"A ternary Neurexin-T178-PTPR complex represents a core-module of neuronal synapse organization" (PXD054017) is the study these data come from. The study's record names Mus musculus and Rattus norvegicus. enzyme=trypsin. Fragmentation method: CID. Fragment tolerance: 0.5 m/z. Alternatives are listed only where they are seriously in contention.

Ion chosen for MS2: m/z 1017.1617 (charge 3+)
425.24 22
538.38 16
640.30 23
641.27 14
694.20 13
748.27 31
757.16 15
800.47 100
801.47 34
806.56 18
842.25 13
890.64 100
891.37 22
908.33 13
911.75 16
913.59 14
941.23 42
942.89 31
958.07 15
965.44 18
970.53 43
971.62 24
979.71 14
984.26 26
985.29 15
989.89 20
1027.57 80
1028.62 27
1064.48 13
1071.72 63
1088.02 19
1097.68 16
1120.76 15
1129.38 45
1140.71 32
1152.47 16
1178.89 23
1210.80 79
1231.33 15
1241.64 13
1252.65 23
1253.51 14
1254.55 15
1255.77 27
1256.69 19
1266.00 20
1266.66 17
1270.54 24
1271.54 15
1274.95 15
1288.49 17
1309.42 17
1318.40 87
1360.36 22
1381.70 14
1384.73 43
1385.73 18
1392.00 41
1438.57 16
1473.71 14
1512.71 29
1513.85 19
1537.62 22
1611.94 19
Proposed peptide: GPIM[+15.9949]SQYDNM[+15.9949]TPAVQEDLGGIYVIHLR
Probability: 99%
Formula: C133H209N35O43S2
Monoisotopic mass: 3048.4685 Da
Precursor error: -1.7 ppm
Backbone bonds with an ion: 21 of 26
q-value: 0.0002
From protein: Rho GTPase-activating protein 32 (Arhgap32, Q811P8)
Position in protein: 1770-1796
Residues whose order the peaks leave open: G1-I3, N9-M10, Y22-V23, L26-R27
Fragment ions: 890.64 y16^2 | 800.47 y6 | 1318.40 y23^2 | 1027.57 y9 | 1210.80 y21^2 | 1071.72 y19^2 | 1129.38 y20^2 | 1384.73 y12 | 970.53 y8 | 941.23 y17^2 | 1392.00 y24^2 | 801.47 y6 13C | 1140.71 y10 | 1512.71 y13 | 1255.77 y11 | 1028.62 y9 13C | 971.62 y8 13C | 1270.54 b11 | 1537.62 b14 | 891.37 b8-NH3 | 425.24 y3 | 1513.85 y13 13C | 1611.94 y14 | 1385.73 y12 13C | 806.56 y14^2 | 1438.57 b13 | 538.38 y4 | 1152.47 b10-NH3 | 1271.54 b11 13C | 757.16 y13^2 | 1274.95 y22^2 | 913.59 y7 | 1381.70 b25^2 | 842.25 y15^2 | 908.33 b8